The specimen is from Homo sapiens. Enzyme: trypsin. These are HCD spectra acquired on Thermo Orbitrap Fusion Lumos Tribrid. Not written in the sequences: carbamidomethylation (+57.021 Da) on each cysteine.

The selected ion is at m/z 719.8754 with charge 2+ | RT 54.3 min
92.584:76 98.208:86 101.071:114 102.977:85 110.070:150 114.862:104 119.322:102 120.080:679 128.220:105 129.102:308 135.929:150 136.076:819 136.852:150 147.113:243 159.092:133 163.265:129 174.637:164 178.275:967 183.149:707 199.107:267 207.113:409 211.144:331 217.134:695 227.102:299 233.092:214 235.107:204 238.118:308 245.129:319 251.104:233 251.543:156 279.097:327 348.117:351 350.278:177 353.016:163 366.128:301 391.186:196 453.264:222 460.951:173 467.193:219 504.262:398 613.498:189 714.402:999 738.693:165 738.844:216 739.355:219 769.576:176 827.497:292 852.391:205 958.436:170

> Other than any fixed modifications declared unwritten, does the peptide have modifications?
No, nothing to report.

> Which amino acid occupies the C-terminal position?
K, that is, lysine.

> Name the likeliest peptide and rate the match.
YDSFVLPLLEDK
Chance of being right: 99%

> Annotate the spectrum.
120.080 immonium F, 129.102 y1-H2O, 136.076 immonium Y, 147.113 y1, 251.104 a2, 279.097 b2, 348.117 b3-H2O, 366.128 b3, 391.186 y3, 504.262 y4, 714.402 y6, 827.497 y7

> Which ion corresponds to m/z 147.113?
Peak at m/z 147.113, assigned y1: the last residue (K), charge 1+.

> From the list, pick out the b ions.
b2 and b3.

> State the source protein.
Twinfilin-1 (TWF1, Q12792), residues 53 to 64.